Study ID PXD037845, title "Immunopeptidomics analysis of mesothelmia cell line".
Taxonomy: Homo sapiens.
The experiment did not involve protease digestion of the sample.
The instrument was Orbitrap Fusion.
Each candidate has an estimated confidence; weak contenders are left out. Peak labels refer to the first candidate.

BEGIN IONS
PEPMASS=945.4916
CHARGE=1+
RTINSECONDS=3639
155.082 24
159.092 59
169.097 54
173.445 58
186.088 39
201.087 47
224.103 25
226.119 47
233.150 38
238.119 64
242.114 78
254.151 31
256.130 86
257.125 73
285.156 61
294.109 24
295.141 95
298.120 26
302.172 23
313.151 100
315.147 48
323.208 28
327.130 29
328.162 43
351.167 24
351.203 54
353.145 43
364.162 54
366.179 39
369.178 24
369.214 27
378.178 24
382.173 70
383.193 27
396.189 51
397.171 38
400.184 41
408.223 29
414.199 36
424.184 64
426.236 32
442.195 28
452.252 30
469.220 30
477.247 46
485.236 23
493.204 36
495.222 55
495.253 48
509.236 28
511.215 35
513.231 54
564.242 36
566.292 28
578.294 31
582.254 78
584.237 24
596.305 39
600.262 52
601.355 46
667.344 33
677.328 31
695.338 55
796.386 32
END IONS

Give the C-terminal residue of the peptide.
Leucine or isoleucine (L/I).

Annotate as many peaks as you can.
mz,ion
233.150,y2 +TI
601.355,y6
201.087,b2 +AE
442.195,b5 +SGP
513.231,b6 +A
600.262,b7 +S
424.184,b5-H2O
495.222,b6-H2O
582.254,b7-H2O
695.338,b8-H2O
796.386,b9-H2O
414.199,a5
485.236,a6

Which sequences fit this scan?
{"AESGPASLTI": "secure"}

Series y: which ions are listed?
y2 and y6.

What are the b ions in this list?
b2, b5, b6 and b7.

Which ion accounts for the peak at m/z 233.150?
The ion y2 accounts for m/z 233.150: the last 2 residues (TI), charge 1+.